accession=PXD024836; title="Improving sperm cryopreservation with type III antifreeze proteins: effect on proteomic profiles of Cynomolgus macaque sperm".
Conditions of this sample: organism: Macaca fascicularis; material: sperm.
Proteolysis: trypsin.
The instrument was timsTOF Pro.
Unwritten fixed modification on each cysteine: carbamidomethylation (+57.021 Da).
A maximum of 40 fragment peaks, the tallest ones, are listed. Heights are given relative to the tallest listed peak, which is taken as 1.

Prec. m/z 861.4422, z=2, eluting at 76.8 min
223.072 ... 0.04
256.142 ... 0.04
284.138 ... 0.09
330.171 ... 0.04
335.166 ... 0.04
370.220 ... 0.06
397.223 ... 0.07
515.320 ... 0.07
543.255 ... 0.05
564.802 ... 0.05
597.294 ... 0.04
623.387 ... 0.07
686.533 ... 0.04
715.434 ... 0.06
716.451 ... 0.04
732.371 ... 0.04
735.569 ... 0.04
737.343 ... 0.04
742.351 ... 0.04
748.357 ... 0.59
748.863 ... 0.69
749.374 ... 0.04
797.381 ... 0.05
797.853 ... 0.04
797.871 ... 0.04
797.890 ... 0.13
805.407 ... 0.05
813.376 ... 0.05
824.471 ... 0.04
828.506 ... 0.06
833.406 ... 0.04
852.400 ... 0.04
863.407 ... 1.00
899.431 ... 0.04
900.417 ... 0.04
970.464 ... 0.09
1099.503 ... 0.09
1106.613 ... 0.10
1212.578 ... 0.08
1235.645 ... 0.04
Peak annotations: 335.166 y3 +MGK; 899.431 y9; 970.464 y10 +A; 1099.503 y11 +E; 1212.578 y12 +L; 748.357 y14 2+ +PW; 623.387 b5; 397.223 internal LPW; 748.863 y14 2+ M+1
Putative IDs:
  LLPWLEASFTAASMGK, probability 85%
  another sequence or form, probability 15%
Calculated mass: 1720.8858 Da; Error: -9.3 ppm; Cleavages seen: 6 of 15; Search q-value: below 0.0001; Precursor neutral mass: 1720.870 Da